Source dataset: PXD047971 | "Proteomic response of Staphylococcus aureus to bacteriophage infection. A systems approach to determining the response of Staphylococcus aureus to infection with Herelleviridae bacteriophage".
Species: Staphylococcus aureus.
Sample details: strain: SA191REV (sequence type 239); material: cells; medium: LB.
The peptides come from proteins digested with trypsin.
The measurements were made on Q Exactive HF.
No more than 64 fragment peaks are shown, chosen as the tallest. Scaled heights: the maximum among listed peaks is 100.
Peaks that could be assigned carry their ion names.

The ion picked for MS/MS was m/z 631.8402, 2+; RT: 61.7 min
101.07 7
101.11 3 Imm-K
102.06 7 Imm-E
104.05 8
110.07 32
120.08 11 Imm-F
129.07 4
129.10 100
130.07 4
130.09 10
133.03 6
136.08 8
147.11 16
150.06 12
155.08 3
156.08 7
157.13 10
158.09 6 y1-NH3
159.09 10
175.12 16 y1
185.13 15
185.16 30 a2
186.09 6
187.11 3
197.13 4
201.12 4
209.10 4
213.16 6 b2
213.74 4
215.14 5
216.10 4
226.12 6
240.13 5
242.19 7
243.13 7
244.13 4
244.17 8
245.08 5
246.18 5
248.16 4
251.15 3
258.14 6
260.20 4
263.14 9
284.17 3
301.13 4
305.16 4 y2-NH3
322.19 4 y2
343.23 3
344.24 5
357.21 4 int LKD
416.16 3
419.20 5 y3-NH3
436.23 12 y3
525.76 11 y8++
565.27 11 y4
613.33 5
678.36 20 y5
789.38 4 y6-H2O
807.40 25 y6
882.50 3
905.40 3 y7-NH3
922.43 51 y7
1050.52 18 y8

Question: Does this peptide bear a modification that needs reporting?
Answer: Nope.

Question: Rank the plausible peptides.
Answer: VLKDELENFR (confidence 99%)

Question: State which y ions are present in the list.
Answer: y1, y2, y3, y4, y5, y6, y7 and y8.

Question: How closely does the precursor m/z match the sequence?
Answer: The error is -0.6 ppm, given a calculated m/z of 631.8406.

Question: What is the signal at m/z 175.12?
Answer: That peak, m/z 175.12, is y1: the last residue (R), charge 1+.

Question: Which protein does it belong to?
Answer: Abi-alpha protein (rep, Q84BP2), residues 374 to 383.